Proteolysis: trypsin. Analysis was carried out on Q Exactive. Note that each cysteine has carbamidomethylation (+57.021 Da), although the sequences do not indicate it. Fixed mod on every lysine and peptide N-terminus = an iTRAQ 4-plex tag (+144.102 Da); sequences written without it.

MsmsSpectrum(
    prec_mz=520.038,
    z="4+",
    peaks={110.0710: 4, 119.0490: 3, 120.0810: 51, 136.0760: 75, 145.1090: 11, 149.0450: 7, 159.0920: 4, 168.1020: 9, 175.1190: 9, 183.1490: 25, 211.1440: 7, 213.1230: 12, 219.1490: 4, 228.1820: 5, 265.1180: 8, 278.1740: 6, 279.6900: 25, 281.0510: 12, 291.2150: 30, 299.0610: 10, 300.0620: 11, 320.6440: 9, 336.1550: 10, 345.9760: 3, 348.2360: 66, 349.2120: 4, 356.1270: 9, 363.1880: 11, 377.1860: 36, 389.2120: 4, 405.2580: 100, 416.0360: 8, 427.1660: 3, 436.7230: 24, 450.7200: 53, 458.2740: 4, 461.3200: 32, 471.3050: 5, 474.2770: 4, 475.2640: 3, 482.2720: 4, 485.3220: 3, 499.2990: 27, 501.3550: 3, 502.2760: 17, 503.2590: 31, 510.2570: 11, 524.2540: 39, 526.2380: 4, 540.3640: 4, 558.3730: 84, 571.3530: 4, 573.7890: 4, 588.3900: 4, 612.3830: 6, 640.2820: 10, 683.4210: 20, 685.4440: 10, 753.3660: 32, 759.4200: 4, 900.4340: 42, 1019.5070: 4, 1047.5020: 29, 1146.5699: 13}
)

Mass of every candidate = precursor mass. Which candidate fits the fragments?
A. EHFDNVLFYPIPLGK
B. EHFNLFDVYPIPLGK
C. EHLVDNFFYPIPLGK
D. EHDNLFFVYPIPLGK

D: EHDNLFFVYPIPLGK.

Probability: 99%
Peaks accounted for:
558.37,y4
136.08,Imm-Y
348.24,y2
450.72,b6++
120.08,Imm-F
900.43,b6
524.25,b7++
377.19,b5++
461.32,y3
753.37,b5
291.22,y1
1047.50,b7
279.69,y4++
183.15,internal PI-CO
1146.57,b8
145.11,tag ion
640.28,b4
320.64,b4++
211.14,internal PI
526.24,b3
573.79,b8++
540.36,y4-H2O
1019.51,a7
110.07,Imm-H